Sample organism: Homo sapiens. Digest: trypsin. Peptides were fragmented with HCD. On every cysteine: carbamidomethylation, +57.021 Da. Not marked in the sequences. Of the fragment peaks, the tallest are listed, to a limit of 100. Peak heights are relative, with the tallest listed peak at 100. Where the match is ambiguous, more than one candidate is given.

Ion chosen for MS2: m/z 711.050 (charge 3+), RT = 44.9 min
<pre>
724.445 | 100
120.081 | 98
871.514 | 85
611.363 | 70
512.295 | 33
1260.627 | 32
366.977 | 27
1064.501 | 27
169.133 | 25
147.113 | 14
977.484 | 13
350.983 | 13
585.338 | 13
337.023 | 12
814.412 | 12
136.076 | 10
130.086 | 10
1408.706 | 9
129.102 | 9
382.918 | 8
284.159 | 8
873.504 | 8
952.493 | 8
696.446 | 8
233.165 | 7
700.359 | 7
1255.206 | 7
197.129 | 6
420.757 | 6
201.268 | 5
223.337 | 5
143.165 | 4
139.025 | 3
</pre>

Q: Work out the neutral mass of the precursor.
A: Take the m/z, subtract 1.00728, multiply what remains by 3, and you get 2130.128 Da.

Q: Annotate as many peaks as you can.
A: {"b6": 724.445, "immonium F": 120.081, "b7": 871.514, "b5": 611.363, "b4": 512.295, "y10": 1260.627, "y8": 1064.501, "int(PV-CO)": 169.133, "y1": 147.113, "y7": 977.484, "y4": 585.338, "y6": 814.412, "immonium Y": 136.076, "y1-NH3": 130.086, "y1-H2O": 129.102, "int(PVS)": 284.159, "a6": 696.446, "y5": 700.359, "int(PV)": 197.129}

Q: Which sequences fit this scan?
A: RLNQVIFPVSYNDKFYK
Match confidence: confident

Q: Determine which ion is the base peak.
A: The peak at m/z 724.445 comes from b6, that is, the first 6 residues (RLNQVI), charge 1+.

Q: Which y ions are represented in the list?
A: y1, y4, y5, y6, y7, y8 and y10.

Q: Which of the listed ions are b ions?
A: b4, b5, b6 and b7.